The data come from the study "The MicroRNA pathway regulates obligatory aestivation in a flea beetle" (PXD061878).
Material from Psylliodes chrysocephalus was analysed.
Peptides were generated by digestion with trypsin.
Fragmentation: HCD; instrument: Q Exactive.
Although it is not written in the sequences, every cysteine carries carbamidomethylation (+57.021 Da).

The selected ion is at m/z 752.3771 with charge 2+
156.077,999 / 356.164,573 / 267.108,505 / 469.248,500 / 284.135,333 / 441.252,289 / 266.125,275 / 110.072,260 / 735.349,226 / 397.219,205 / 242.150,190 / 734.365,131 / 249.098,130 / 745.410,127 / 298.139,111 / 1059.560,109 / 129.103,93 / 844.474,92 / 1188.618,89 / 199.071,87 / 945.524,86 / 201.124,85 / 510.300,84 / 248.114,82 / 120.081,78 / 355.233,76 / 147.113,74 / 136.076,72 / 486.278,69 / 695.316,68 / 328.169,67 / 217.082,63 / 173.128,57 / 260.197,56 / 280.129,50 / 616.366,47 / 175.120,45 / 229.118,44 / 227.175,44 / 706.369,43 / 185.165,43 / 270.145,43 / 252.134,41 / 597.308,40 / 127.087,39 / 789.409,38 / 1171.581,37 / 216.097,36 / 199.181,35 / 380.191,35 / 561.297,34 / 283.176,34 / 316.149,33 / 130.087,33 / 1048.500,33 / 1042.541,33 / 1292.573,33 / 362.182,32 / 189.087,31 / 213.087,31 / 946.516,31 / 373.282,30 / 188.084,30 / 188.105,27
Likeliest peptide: ESVENTVENEILK (high)
Modifications: none | Elemental formula: C63H106N16O26 | Calculated mass: 1502.7464 Da | Precursor mass error: -4.5 ppm | Bond coverage: 10 of 12 | From protein: Icarapin-like (PSYICH_LOCUS4797, A0A9P0CR98) | Taxon: Psylliodes chrysocephalus | Measured neutral mass: 1502.740 Da | Order not shown by the fragments: E1-S2, N9-E10
Explained peaks:
y6 745.410
b3-H2O 298.139
y9 1059.560
y1-H2O 129.103
y7 844.474
y10 1188.618
b2-H2O 199.071
y8 945.524
y1 147.113
b2 217.082
y2 260.197
y5 616.366
y10-NH3 1171.581
b3 316.149
y1-NH3 130.087
y9-NH3 1042.541
a2 189.087
y3 373.282